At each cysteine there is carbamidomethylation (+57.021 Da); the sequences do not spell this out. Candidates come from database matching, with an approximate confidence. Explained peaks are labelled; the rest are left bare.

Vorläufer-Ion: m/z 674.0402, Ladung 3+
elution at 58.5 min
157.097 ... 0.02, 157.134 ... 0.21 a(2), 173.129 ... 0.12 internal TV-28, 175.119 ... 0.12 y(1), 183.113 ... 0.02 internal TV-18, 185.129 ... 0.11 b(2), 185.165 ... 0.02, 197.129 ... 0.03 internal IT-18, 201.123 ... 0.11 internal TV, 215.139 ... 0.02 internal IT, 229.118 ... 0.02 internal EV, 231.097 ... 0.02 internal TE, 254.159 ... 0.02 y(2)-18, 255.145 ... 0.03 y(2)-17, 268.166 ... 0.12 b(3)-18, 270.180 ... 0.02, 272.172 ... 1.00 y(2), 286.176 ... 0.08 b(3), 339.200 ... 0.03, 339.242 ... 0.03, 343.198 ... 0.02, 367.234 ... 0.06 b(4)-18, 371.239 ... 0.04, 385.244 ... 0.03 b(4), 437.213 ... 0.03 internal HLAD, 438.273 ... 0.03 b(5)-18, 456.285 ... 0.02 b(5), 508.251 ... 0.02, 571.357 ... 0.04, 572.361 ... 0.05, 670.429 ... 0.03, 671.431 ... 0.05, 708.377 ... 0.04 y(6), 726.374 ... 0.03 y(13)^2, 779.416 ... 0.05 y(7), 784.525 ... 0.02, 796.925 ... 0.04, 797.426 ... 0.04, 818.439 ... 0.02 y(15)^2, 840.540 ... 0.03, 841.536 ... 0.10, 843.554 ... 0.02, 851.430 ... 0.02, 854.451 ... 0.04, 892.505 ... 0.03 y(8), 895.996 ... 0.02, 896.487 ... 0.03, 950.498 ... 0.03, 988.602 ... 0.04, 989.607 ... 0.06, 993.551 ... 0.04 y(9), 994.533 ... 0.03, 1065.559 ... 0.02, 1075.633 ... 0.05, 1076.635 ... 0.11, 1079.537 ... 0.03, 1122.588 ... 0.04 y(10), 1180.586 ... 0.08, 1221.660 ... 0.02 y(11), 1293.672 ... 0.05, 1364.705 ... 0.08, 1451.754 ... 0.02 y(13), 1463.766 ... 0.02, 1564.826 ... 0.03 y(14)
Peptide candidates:
1. AITVALTEVETLAHLADPR | very strong, 99%
PTMs: none | Molecular formula: C89H150N24O29 | Calculated monoisotopic mass: 2019.1001 Da | Error: -0.6 ppm | Explained intensity: 66% | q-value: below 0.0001 | Protein: HTH tetR-type domain-containing protein (FRAAL3088, Q0RL73) | Location: 81-99 | Taxon: Frankia alni | Residues the ladder does not order: A1-I2, T7-E8, H14-D17

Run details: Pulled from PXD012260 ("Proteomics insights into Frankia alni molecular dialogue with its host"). Sample: Frankia alni ACN14a. The sample: strain: ACN14a. Digested with trypsin. The instrument was Q Exactive.